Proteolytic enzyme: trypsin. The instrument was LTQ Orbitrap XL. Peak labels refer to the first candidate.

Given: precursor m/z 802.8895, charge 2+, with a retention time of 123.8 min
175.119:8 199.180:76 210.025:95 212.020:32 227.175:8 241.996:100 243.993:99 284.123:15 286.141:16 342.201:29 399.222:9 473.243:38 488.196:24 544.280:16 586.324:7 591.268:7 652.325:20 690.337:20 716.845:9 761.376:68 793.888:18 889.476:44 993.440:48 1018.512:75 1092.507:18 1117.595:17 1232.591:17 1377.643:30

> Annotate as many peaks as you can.
ion	m/z
y9	1018.51
y7	761.38
y8	889.48
b5	488.20
y12 2+	652.33
y6	690.34
p-H2O 2+	793.89
y11	1232.59
y10	1117.60
internal ADV	286.14
b3-H2O	284.12
y13 2+	716.85
y1	175.12
y5	591.27

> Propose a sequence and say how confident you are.
ATEADVEKAVESAER
Match confidence: almost certain

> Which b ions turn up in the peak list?
b5.